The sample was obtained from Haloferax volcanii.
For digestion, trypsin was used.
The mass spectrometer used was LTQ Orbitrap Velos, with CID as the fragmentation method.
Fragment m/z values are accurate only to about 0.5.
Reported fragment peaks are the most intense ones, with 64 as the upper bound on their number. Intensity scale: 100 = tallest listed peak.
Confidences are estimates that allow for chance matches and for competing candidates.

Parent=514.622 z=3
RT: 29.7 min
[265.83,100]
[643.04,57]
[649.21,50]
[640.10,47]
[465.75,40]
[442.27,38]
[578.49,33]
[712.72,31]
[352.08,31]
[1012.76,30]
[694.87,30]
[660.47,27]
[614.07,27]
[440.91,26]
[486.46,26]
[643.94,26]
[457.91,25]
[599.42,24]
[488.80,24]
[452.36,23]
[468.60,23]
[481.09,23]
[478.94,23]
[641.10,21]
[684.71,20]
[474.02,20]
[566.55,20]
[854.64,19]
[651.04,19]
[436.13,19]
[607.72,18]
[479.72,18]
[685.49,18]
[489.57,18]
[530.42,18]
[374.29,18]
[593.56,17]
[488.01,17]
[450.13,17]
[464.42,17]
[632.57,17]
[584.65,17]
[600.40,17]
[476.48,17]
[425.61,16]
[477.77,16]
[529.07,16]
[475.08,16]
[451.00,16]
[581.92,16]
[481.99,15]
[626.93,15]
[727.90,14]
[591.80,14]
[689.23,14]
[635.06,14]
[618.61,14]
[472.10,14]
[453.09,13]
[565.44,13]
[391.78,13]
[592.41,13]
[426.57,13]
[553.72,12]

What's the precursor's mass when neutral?
Multiplying (m/z − 1.00728) by 3 gives a neutral mass of 1540.844 Da.

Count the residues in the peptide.
14 residues long.

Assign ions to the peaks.
530.42: y5 | 265.83: y5 2+ | 529.07: y10 2+ | 578.49: y11 2+ | 643.04: y12 2+ | 486.46: b4 | 599.42: b5 | 712.72: b6 | 1012.76: b9 | 649.21: b12 2+ | 684.71: b13 2+ | 640.10: b12-H2O 2+

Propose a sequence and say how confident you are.
TREVIINADAGRAR [0.99]